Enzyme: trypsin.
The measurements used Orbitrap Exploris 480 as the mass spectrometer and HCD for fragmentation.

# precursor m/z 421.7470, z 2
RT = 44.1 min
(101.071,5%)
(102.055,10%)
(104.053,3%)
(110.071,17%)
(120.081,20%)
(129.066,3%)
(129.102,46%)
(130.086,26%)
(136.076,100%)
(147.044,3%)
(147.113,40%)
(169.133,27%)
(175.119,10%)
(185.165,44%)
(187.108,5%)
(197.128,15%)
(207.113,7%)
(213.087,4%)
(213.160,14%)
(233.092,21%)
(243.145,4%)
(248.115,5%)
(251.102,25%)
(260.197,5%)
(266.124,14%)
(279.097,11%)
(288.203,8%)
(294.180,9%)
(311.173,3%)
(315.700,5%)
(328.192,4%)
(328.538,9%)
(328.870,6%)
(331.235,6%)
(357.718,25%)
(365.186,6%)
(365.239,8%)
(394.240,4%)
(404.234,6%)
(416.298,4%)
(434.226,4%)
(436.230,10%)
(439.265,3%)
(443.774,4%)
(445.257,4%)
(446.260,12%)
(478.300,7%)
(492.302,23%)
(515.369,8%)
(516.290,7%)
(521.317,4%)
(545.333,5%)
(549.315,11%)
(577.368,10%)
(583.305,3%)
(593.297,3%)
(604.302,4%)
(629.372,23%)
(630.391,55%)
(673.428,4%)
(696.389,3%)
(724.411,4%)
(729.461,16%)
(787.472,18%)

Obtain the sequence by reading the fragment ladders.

Neutral precursor mass: 841.479 Da, from m/z 421.7470 at charge 2+.

y series, reading in from the C-terminus, initial value water plus a proton (19.018):
y1 147.113: +128.095 = K
y2 294.180: +147.067 = F
y4 478.300: +184.120 = a gap (could be A + L/I, in either order)
y5 577.368: +99.068 = V
From: last y ion; to: whole peptide (MH+); difference: 265.12 = a gap (could be H + Q, in either order)

b series from the N-terminal end, starting value H+ (1.007):
b? 129.066: +128.059 = a gap (could be Q, or A + G, in either order)
b? 266.124: +137.058 = H
b? 365.186: +99.062 = V
b? 436.230: +71.044 = A
b? 549.315: +113.085 = L/I
b? 696.389: +147.074 = F
What remains between the final b ion and the whole peptide (MH+, less water)? 128.09 = K

Putting the steps together: <gap 128.059>HVALFK. This is not a full sequence. L is written for L/I.

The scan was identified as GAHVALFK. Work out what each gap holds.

- GA: calculated 128.059, observed 128.059
Whole peptide: calculated 841.481 Da, measured 841.479.

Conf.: confident, 99%
Matched peaks: y1 at 147.113 | y2 at 294.180 | y4 at 478.300 | y5 at 577.368 | y6 2+ at 357.718 | b2 at 129.066 | b3 at 266.124 | b4 at 365.186 | b5 at 436.230 | b6 at 549.315 | b7 at 696.389 | y1-H2O at 129.102 | y1-NH3 at 130.086 | b3-H2O at 248.115 | a2 at 101.071 | a6 at 521.317 | Imm-H at 110.071 | Imm-F at 120.081